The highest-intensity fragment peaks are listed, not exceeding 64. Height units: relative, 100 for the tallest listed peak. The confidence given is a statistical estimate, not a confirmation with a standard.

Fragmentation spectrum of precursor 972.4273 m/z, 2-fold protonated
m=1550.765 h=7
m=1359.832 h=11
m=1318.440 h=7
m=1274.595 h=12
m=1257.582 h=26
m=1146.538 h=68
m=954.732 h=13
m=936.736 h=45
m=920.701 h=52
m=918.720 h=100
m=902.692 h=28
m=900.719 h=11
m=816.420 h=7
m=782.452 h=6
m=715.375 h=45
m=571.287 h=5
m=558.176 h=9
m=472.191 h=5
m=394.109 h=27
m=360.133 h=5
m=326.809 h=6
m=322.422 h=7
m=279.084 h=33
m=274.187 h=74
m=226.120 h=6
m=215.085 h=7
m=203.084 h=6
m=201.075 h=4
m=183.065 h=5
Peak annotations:
215.085,b2-CH4SO
226.120,internal PQ
274.187,y2
279.084,b2
394.109,b3
715.375,y6
816.420,y7
1146.538,y11
1257.582,y12-NH3
1274.595,y12
Suggested sequence: M(+15.99)MDYLQGSGETPQTDVR, 0.50; MM(+15.99)DYLQGSGETPQTDVR, 0.40
Source protein: Neutral alpha-glucosidase AB (GANAB, Q14697)
Residues: 338-354

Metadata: Origin (species): Homo sapiens. Sample details: strain: SupT1; material: Flag immunoprecipitate from cell lysate. Proteolysis: trypsin. Tandem mass spectra were obtained on Q Exactive. Fragment peaks have been charge-reduced to 1+ wherever their charge could be determined.